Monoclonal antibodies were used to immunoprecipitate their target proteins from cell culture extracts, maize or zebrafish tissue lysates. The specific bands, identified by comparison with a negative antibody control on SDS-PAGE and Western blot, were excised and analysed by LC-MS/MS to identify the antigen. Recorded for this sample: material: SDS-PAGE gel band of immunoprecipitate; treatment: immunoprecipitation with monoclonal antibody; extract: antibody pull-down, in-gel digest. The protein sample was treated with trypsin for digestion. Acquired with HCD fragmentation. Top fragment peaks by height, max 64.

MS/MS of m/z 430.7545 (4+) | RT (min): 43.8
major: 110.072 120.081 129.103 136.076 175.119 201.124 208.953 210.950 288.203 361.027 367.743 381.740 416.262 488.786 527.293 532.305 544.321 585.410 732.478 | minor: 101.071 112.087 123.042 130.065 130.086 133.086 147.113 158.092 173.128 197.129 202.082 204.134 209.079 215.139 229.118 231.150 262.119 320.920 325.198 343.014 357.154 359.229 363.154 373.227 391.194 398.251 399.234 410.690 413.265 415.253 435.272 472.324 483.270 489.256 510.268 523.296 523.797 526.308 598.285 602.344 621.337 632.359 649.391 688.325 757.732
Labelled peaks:
ion	m/z
y1	175.119
y2	288.203
y3	416.262
y4	544.321
b5	649.391
b5++	325.198
b6++	381.740
b8++	488.786
b9++	532.305
y1-NH3	158.092
y3-H2O	398.251
y3-NH3	399.234
y4-H2O	526.308
y4-NH3	527.293
b5-NH3	632.359
b6-NH3++	373.227
b9-H2O++	523.296
internal SL-CO	173.128
internal SL	201.124
imm(Q)	101.071
imm(H)	110.072
imm(R-NH3)	112.087
Call: KRLNHLVDSLQQLR (0.99)
Modified residues: none
Chemical formula: C74H130N26O21
Precursor mass error: -0.9 ppm
Share of listed intensity explained: 44%
Cleavages seen: 8 of 13
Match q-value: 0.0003
Measured neutral mass: 1718.989 Da
Order not fixed by the main ion series: K1-H5, V7-D8